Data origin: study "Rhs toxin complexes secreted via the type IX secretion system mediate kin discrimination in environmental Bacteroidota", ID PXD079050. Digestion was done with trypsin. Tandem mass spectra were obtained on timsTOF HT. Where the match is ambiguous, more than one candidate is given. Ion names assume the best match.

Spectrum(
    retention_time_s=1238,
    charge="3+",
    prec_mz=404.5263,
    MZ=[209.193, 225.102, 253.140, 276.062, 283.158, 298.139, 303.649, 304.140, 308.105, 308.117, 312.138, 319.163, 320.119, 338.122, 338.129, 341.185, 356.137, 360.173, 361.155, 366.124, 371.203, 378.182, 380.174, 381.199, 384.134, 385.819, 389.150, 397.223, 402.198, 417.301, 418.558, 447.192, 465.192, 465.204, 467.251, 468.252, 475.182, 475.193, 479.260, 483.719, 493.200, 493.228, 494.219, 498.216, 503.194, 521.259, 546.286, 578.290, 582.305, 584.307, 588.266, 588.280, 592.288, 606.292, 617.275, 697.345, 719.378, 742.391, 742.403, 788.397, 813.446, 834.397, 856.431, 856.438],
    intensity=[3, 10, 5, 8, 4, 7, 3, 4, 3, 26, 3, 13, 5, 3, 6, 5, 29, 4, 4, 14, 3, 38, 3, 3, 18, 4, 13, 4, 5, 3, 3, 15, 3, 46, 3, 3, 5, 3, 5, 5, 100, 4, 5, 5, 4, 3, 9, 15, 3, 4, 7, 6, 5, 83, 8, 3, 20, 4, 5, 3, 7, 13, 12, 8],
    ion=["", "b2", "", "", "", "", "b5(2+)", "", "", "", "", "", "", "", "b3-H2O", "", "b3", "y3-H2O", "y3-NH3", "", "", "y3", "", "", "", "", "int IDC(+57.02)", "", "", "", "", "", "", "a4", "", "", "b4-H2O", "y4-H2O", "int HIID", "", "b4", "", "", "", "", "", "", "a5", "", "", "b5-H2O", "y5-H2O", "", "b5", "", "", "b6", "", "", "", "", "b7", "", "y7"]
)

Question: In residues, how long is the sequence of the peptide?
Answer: It contains 10 residues.

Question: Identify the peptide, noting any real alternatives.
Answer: HSMHIIDC(+57.02)AK, 0.99

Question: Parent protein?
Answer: Probable transaldolase (fsa, A0A3M7L8T4), residues 171 to 180.

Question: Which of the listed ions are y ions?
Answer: y3 and y7.

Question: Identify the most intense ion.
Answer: m/z 493.200 is due to b4, that is, the first 4 residues (HSMH), charge 1+.